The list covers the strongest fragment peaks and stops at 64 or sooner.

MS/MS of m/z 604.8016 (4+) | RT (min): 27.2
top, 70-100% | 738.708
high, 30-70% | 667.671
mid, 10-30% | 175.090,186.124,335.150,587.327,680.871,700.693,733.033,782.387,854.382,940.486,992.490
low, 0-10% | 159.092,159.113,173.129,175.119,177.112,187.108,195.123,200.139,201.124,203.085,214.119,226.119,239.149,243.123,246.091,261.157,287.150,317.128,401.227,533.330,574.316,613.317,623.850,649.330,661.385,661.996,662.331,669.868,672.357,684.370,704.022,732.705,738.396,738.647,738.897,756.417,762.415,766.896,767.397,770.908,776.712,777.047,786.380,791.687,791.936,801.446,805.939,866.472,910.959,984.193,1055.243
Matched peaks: 738.708 -> y17+++ | 667.671 -> y15+++ | 175.090 -> a2 | 700.693 -> y16+++ | 854.382 -> y6 | 335.150 -> y2 | 186.124 -> internal NV-CO | 782.387 -> y18+++ | 992.490 -> y15-NH3++ | 203.085 -> b2 | 613.317 -> y14+++ | 910.959 -> y14-NH3++ | 175.119 -> y1 | 317.128 -> b3 | 214.119 -> internal NV | 246.091 -> internal MN
Proposed sequence: AMNVYSEVKRRLDYQVEC[Carbamidomethyl]R - 90%
Molecular formula: C102H166N32O32S2; Calculated monoisotopic mass: 2415.1787 Da; Cleavages seen: 8 of 18; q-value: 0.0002; Protein match: ATP synthase subunit b, mitochondrial (ATPsynB, Q94516); Location: 176-194; Protein's organism: Drosophila melanogaster

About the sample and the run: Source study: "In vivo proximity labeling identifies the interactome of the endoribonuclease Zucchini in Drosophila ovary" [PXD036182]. In terms of species, the sample is from Drosophila melanogaster. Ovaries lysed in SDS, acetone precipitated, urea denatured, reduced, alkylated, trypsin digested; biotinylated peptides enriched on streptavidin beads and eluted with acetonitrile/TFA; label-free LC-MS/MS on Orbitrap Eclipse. The sample: material: ovary; genotype: transgenic Zucchini-TurboID; treatment: bait: Zucchini-TurboID; extract: streptavidin-enriched biotinylated peptides. The digesting enzyme was trypsin. Instrument: Orbitrap Eclipse, HCD.